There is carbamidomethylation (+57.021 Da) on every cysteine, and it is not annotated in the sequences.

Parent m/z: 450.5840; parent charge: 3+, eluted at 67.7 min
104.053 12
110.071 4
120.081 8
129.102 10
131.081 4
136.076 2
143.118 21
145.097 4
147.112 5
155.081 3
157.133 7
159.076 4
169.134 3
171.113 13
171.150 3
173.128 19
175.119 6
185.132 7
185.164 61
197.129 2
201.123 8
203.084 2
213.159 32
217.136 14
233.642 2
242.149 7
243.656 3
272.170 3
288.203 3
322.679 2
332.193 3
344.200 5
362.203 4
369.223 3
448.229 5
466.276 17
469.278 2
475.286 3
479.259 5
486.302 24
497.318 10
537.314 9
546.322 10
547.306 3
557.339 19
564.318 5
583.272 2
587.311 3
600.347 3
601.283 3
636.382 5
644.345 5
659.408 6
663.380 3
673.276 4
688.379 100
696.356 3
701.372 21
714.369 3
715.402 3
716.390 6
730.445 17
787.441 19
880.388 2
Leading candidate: TATPTEIVAPPPR
Match confidence: good, 90%
Formula: C60H100N16O19
Explained intensity: 11%
Measured neutral mass: 1348.730 Da
Residues whose order the peaks leave open: T1-E6
Assigned peaks:
104.053 12 none
110.071 4 none
120.081 8 none
129.102 10 none
131.081 4 none
136.076 2 none
143.118 21 none
145.097 4 a2
147.112 5 none
155.081 3 b2-H2O
157.133 7 none
159.076 4 none
169.134 3 none
171.113 13 none
171.150 3 none
173.128 19 none
175.119 6 y1
185.132 7 none
185.164 61 none
197.129 2 none
201.123 8 none
203.084 2 none
213.159 32 none
217.136 14 none
233.642 2 y4++
242.149 7 none
243.656 3 none
272.170 3 y2
288.203 3 none
322.679 2 none
332.193 3 none
344.200 5 none
362.203 4 none
369.223 3 y3
448.229 5 none
466.276 17 y4
469.278 2 none
475.286 3 none
479.259 5 none
486.302 24 none
497.318 10 none
537.314 9 y5
546.322 10 none
547.306 3 none
557.339 19 none
564.318 5 none
583.272 2 b6-H2O
587.311 3 none
600.347 3 none
601.283 3 b6
636.382 5 y6
644.345 5 none
659.408 6 none
663.380 3 none
673.276 4 none
688.379 100 none
696.356 3 b7-H2O
701.372 21 none
714.369 3 b7
715.402 3 none
716.390 6 none
730.445 17 none
787.441 19 none
880.388 2 none
Looks chimeric with: GIALALTNK, 2+, precursor 450.78. Ions: y1 147.112, b2 171.113, b3 242.149, y3 362.203, y4 475.286, y5 546.322, y6 659.408, y7 730.445

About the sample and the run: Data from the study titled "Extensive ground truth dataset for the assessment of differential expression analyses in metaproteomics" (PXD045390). FASP (pure cultures, matrix 1) or S-Trap (matrices 2, 3) lysis and tryptic digestion, C18 desalting; peptides mixed at defined ratios; 1 µg on 75 cm C18 nanoLC, 140 min gradient, Orbitrap Exploris 480 DDA top15. Enzyme used for proteolysis: trypsin. Measured on Orbitrap Exploris 480 (HCD).